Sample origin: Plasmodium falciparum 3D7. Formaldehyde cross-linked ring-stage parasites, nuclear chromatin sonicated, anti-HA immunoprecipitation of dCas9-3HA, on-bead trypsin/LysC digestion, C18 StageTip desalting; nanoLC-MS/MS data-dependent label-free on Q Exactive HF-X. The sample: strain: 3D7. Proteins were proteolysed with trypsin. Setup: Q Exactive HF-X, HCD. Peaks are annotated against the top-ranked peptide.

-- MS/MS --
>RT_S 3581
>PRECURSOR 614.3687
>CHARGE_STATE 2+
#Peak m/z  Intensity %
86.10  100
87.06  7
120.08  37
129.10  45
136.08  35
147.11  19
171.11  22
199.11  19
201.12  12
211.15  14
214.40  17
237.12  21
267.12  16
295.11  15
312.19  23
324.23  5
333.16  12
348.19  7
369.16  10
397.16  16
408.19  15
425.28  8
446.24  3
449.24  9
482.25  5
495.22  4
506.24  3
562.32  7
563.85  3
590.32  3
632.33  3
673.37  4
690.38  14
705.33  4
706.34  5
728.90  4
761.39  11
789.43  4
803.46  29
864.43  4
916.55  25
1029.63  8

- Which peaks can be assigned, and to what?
  147.11 = y1 +K, 348.19 = y3 +NS, 449.24 = y4 +T, 562.32 = y5 +L, 690.38 = y6 +Q, 803.46 = y7 +I, 916.55 = y8 +I, 1029.63 = y9 +I, 563.85 = y10^2+ +P, 199.11 = b2 +TP, 312.19 = b3 +I, 425.28 = b4 +I, 129.10 = y1-H2O, 171.11 = a2, 211.15 = PI internal, 324.23 = PII internal, 86.10 = imm L/I, 87.06 = imm N

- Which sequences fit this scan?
    TPIIIQLTNSK (almost certain, 99%)

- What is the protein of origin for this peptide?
  Dynamin homologue (dyn, Q6KF55), residues 62 to 72.

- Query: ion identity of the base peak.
  That's imm L/I at m/z 86.10, in other words the immonium ion of leucine or isoleucine.

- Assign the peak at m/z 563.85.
  m/z 563.85 is assigned as y10^2+, that is, the last 10 residues (PIIIQLTNSK), charge 2+.

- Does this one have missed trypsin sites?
  No missed sites.